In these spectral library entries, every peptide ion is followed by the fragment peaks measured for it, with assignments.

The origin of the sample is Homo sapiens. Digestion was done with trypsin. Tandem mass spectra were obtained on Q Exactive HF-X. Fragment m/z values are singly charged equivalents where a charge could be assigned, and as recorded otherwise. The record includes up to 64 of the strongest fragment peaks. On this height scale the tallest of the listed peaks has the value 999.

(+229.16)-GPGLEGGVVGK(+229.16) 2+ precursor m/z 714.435
101.07 16
110.07 52
136.08 122
155.08 29
155.13 19
156.12 16
158.09 18
173.13 45
173.15 42
175.12 53
175.16 20
176.16 22
186.15 34
188.16 38
201.12 24
214.62 23
228.13 15
229.17 35
230.17 563 cleaved tag
248.18 22
259.20 44 a1
268.17 17 PGL internal
287.19 152 b1
313.24 16
327.17 18
376.28 97 y1
397.21 16 PGLE internal
433.30 152 y2
441.27 51 b3
473.33 21
520.25 35
526.36 67 a4
532.37 102 y3
554.35 65 b4
582.33 17
601.33 20
610.32 14
612.86 17
631.44 26 y4
641.37 20
648.31 58
655.40 26 a5
683.39 77 b5
688.46 30 y5
700.90 22
719.34 33
740.42 20 b6
745.48 120 y6
797.44 58 b7
868.51 51 a8
874.52 68 y7
896.51 82 b8
995.58 55 b9
1052.60 15 b10
1070.61 17
1141.68 83 y10
1198.70 52
1213.60 27
1254.73 27
1269.74 125
1272.75 292
1363.79 65
1409.85 16
1427.87 999 precursor
How sure: firm, 99%

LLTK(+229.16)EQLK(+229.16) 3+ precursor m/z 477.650
101.07 45 immonium Q
102.06 70 immonium E
110.07 103
120.08 37
136.08 49
173.15 41
175.12 66
176.16 29
186.15 39
188.16 34
197.13 85 LT-H2O internal
199.18 599 a2
214.39 68
214.40 29
215.14 42 LT internal
227.18 167 b2
230.17 999 cleaved tag
240.10 43 EQ-H2O internal
248.18 42
258.11 30 EQ internal
274.19 45
277.70 30
300.21 40
308.16 32
313.24 75
330.27 56
376.28 835 y1
386.26 166
415.29 54
441.30 163 TK(+229.16)-H2O internal
446.27 43
459.31 253 TK(+229.16) internal
469.30 52 K(+229.16)E-H2O internal
473.33 83
487.31 80 K(+229.16)E internal
489.36 581 y2
515.30 31
553.32 48
560.36 60
572.40 47 LTK(+229.16) internal
588.36 165 TK(+229.16)E internal
600.39 195 y3-NH3
605.38 58
611.30 69
615.37 56 K(+229.16)EQ internal
617.42 109 y3
688.42 39
701.44 43 LTK(+229.16)E internal
711.43 50
716.42 87 TK(+229.16)EQ internal
728.45 38 y4-H2O
746.46 117 y4
829.50 45
1046.64 55
1049.65 158
1086.69 68 y5-NH3
1103.72 211 y5
1116.72 71
1169.74 34
1187.74 114 y6-NH3
1204.77 479 y6
1273.85 447
1317.85 47 y7
1430.97 352
How sure: firm, 99%

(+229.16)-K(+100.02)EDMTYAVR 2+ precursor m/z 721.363
102.06 46 immonium E
104.05 43 immonium M
110.07 111
112.09 46 immonium R-NH3
115.09 31
116.07 40
136.08 319 immonium Y
142.10 27
143.12 32
155.13 34
156.12 39
158.09 94 y1-NH3
158.14 37
171.11 36
173.15 61
175.12 550 y1
176.16 42
186.15 39
188.16 51
199.11 26
227.10 30
230.17 535 cleaved tag
235.11 27
257.16 79 y2-NH3
274.19 37 y2
328.20 50 y3-NH3
330.15 25
345.23 30 y3
348.16 28
376.28 88
458.28 88 b1
508.29 33 y4
587.32 59 b2
602.34 36
606.27 57
609.34 30 y5
690.32 67
702.35 266 b3
740.38 273 y6
833.39 88 b4
855.41 58 y7
906.45 31 a5
916.43 58 b5-H2O
934.44 188 b5
984.45 29 y8
1047.58 58
1067.65 177
1069.51 33 a6
1079.50 36 b6-H2O
1097.51 63 b6
1168.54 94 b7
1185.58 82
1212.56 36
1266.57 59
1269.58 78
1274.68 70
1283.59 196
1286.60 476
1341.71 191
1397.69 39
1423.71 36
1441.72 999 precursor
1631.83 26
2005.14 96
How sure: good, 90%

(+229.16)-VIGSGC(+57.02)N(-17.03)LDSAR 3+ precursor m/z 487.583
101.07 34
110.07 99
112.09 51 immonium R-NH3
114.07 28
115.09 40
116.02 73
116.07 49
117.07 29 GS-CO internal
120.08 30
133.04 320 immonium C(cam)
136.08 66
145.06 33 GS internal
156.08 31
158.09 152 y1-NH3
159.08 42 SA internal
166.06 33
173.15 27
175.12 414 y1
183.11 55
184.07 35
201.12 27
207.67 54
214.71 45
229.13 80 y2-NH3
230.17 571 cleaved tag
246.16 91 y2
301.24 362 a1
312.19 37
315.18 36 y3-H2O
315.26 28
316.16 64 y3-NH3
326.12 60
326.14 32 N(-17.03)LD internal
329.24 999 b1
333.19 735 y3
343.14 54
343.25 41
376.28 52
414.18 25
414.33 76 a2
430.21 72 y4-H2O
431.19 76 y4-NH3
442.32 500 b2
448.22 228 y4
499.35 512 b3
540.37 33
558.38 106 a4
561.30 80 y5
568.37 229 b4-H2O
571.29 37
586.38 207 b4
597.39 299
615.40 35 a5
625.39 120 b5-H2O
640.30 46 y6-H2O
642.42 77
643.40 128 b5
651.38 33
658.32 334 y6
712.42 132
818.35 32 y7
818.54 31
819.35 74
876.37 39
How sure: good, 90%

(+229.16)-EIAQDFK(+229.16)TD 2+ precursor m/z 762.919
101.07 16 immonium Q
110.07 123
120.08 26 immonium F
133.04 79
136.08 24
155.13 19
156.12 23
158.14 17
173.15 71
175.12 40
175.16 29
176.16 60
186.15 40
188.16 42
199.18 30
227.18 21
230.17 999 cleaved tag
248.18 31
313.24 50
330.27 38
331.22 108 a1
359.21 272 b1
376.28 464
380.19 16
386.26 16
444.30 80 a2
472.30 115 b2
534.32 16
536.31 296
537.31 475
543.34 71 b3
592.35 44 y3
606.35 28
608.36 34
609.31 23
649.39 54
650.40 224
671.40 41 b4
672.47 43
715.42 34
717.47 21
739.42 127 y4
745.47 18
786.42 155 b5
854.45 41 y5
921.54 34
933.49 32 b6
949.53 29
950.51 22
982.51 19 y6
1053.54 54 y7
1081.57 23
1109.56 16
1133.62 32
1166.63 42 y8
1262.76 34 a7
1290.75 54 b7
1349.69 25
1352.70 17
1363.80 20 a8
1367.71 113
1370.72 63
1391.80 18 b8
1409.81 21
How sure: firm, 99%

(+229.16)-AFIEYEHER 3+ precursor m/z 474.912
102.06 278 immonium E
110.07 232 immonium H
112.09 123 immonium R-NH3
116.07 80
120.08 117 immonium F
136.08 583 immonium Y
158.09 169 y1-NH3
172.07 40
173.15 62
175.12 509 y1
186.15 76
188.16 67
214.98 114
215.11 80
221.11 58
221.11 106 y3^2
230.17 731 cleaved tag
232.14 999
249.10 115 EH-H2O internal
267.11 123 EH internal
269.13 46
273.21 129 a1
287.14 45 y2-NH3
301.21 528 b1
304.16 114 y2
344.21 114
376.28 65
378.28 46
417.27 87
420.28 206 a2
424.19 76 y3-NH3
441.22 241 y3
445.26 201
448.28 816 b2
458.20 81
468.80 55
472.30 60
530.35 46
533.37 72 a3
541.32 40
546.25 103
552.25 38 y4-H2O
558.35 123
561.36 241 b3
570.26 165 y4
632.33 96
671.43 51
690.40 224 b4
733.33 170 y5
756.46 56
862.37 40 y6
908.60 56
1035.66 47
1350.78 44
1424.79 38
1429.82 40
1507.92 144
1509.92 142
1568.91 77
1581.93 139
1585.94 255
1665.04 215
1724.03 63
1740.05 601
How sure: firm, 99%